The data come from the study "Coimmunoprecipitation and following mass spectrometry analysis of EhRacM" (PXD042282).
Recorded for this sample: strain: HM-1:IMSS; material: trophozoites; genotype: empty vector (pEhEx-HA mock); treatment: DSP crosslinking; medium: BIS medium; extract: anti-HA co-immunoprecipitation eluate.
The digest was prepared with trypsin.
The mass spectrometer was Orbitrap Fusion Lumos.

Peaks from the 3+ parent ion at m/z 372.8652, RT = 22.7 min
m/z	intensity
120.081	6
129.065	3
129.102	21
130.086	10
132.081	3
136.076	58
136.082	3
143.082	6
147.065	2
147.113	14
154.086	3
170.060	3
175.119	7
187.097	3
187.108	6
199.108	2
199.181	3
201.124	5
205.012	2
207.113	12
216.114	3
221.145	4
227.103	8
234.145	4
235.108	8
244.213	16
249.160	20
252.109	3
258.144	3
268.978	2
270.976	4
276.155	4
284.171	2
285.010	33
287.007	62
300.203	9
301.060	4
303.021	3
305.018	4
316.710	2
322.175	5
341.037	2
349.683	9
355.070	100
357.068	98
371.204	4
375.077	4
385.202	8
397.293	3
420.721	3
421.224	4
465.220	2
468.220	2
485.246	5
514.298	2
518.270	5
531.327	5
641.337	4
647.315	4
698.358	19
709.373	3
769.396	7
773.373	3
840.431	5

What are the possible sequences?
LYAAGGVNHSK, probability 0.99

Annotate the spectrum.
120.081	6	?
129.065	3	?
129.102	21	y1-H2O
130.086	10	y1-NH3
132.081	3	?
136.076	58	immonium Y
136.082	3	?
143.082	6	?
147.065	2	?
147.113	14	y1
154.086	3	?
170.060	3	?
175.119	7	?
187.097	3	?
187.108	6	?
199.108	2	?
199.181	3	?
201.124	5	?
205.012	2	?
207.113	12	?
216.114	3	?
221.145	4	?
227.103	8	?
234.145	4	y2
235.108	8	?
244.213	16	?
249.160	20	a2
252.109	3	?
258.144	3	?
268.978	2	?
270.976	4	?
276.155	4	?
284.171	2	?
285.010	33	?
287.007	62	?
300.203	9	?
301.060	4	?
303.021	3	?
305.018	4	?
316.710	2	?
322.175	5	?
341.037	2	?
349.683	9	y7²⁺
355.070	100	?
357.068	98	?
371.204	4	y3
375.077	4	?
385.202	8	y8²⁺
397.293	3	?
420.721	3	y9²⁺
421.224	4	?
465.220	2	?
468.220	2	y4-NH3
485.246	5	y4
514.298	2	?
518.270	5	?
531.327	5	?
641.337	4	y6
647.315	4	?
698.358	19	y7
709.373	3	?
769.396	7	y8
773.373	3	?
840.431	5	y9

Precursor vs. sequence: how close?
The calculated m/z is 372.8647, so the error is +1.3 ppm.

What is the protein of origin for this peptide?
Short chain dehydrogenase family protein (EHI_179310, C4M9X1), residues 22 to 32.

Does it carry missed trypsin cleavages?
Count: 0.